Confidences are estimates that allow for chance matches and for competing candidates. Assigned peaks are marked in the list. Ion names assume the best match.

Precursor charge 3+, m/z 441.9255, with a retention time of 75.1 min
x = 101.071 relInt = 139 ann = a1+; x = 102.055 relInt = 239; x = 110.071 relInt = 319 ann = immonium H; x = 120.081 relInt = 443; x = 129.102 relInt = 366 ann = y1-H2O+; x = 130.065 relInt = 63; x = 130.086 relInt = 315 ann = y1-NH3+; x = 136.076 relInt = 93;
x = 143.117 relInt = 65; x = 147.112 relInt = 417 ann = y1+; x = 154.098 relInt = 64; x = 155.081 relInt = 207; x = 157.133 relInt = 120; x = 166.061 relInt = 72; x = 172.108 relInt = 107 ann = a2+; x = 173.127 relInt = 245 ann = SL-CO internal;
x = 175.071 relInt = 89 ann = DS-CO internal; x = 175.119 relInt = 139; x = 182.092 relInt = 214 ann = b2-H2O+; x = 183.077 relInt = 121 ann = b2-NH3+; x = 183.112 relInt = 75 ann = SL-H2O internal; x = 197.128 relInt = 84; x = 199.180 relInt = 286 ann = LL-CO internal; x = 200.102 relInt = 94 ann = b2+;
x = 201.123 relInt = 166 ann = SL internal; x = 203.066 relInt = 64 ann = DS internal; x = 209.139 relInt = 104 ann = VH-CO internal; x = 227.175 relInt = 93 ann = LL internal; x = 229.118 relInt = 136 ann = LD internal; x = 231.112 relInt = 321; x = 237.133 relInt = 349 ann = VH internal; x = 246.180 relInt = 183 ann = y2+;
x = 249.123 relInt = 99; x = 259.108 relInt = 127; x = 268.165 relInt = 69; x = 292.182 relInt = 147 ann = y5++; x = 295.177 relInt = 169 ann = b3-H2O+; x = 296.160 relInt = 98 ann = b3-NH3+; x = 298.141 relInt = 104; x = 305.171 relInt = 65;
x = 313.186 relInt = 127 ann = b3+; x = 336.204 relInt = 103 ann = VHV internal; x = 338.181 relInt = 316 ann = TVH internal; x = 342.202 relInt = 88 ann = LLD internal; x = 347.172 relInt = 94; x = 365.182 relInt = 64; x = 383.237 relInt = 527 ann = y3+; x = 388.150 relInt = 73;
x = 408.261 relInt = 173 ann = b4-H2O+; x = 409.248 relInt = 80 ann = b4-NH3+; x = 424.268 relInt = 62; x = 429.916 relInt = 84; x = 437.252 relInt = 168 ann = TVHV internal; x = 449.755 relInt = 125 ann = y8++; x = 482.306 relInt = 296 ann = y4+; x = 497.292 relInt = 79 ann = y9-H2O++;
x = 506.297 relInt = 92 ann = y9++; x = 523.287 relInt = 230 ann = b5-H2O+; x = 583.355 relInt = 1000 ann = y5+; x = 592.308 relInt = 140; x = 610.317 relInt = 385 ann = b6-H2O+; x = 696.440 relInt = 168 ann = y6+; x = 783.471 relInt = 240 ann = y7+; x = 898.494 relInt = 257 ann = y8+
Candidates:
* QALLDSLTVHVK | very high, 99%
PTMs: none | Formula: C59H102N16O18 | Calculated monoisotopic mass: 1322.7558 Da | Explained intensity: 75% | Bonds covered: 10 of 11 | Taxon: Marchantia polymorpha

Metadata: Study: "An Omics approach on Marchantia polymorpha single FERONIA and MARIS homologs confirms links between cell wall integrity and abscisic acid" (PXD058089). Taxonomy: Marchantia polymorpha. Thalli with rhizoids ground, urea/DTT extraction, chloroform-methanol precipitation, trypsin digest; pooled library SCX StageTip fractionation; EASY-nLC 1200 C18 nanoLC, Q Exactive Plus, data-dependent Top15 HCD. Recorded for this sample: run type: fraction series; material: thallus with rhizoids; pooled conditions: Tak-1, Tak-2, Mpfer-1, Mpmri-1; extract: strong cation exchange fractionation; fraction: SCX fraction 8. The digest was prepared with trypsin. MS2 spectra: HCD, acquired on Q Exactive Plus.